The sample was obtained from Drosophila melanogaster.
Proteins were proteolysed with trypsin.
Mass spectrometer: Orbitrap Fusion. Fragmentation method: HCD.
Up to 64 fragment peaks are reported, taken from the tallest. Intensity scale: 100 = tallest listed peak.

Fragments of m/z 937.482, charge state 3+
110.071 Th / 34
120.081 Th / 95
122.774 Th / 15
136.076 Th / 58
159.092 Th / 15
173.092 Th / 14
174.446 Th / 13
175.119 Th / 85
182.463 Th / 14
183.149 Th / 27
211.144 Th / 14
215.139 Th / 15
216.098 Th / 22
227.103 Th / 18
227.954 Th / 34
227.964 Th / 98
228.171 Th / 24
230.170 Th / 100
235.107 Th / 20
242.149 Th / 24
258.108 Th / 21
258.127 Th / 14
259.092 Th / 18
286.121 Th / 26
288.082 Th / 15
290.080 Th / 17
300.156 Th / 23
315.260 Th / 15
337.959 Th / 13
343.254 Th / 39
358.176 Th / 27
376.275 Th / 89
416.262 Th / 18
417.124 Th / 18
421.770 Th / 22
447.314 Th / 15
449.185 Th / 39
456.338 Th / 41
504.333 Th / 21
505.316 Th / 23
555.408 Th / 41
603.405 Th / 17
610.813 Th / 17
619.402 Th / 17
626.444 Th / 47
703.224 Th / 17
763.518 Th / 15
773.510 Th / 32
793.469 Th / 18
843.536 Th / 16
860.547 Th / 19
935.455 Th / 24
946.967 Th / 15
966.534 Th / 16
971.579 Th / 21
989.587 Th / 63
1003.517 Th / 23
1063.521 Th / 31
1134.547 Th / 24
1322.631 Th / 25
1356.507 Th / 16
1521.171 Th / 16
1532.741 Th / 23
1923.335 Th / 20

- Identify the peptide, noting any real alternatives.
  [TMT6plex]-LLVAFSEPLC[Carbamidomethyl]ESTAQFEENGALR (near certain, 99%)

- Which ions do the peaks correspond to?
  {"175.12": "y1", "416.26": "y4", "935.46": "y8", "1063.52": "y9", "1134.55": "y10", "1322.63": "y12", "343.25": "b1", "456.34": "b2", "555.41": "b3", "626.44": "b4", "773.51": "b5", "860.55": "b6", "989.59": "b7", "971.58": "b7-H2O", "315.26": "a1", "242.15": "int GAL", "120.08": "F immonium", "230.17": "whole tag"}